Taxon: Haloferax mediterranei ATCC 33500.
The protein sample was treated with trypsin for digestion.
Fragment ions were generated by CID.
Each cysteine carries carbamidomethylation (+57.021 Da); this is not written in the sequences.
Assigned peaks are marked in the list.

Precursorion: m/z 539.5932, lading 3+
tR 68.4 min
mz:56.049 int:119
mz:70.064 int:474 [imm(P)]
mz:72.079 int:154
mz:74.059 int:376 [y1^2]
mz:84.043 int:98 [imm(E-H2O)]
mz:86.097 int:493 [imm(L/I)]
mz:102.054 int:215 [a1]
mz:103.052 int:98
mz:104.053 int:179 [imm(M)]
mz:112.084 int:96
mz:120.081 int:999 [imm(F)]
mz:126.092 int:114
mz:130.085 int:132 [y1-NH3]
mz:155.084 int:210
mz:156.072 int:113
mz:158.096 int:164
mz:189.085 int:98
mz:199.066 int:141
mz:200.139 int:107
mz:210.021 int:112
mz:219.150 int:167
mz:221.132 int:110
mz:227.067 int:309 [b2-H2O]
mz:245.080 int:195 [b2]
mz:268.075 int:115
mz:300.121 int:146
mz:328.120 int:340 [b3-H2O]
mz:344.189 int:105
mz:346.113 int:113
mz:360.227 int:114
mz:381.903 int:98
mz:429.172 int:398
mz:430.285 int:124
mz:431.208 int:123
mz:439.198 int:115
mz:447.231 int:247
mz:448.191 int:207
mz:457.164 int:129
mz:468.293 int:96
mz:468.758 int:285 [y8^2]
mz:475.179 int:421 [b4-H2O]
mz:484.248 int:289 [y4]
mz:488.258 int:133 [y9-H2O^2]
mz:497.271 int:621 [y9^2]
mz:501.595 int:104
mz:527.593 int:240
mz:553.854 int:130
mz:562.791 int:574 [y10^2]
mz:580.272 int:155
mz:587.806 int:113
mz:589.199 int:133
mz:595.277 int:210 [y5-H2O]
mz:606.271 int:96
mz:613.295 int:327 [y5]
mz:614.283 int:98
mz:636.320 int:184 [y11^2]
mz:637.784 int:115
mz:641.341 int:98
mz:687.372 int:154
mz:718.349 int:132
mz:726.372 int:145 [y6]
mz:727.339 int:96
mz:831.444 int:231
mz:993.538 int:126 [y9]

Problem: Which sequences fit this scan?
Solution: EDTFMGPLIEAEHK
Match confidence: firm

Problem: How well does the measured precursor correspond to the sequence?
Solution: The computed m/z is 539.5923; the error is therefore +1.6 ppm.

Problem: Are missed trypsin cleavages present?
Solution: None.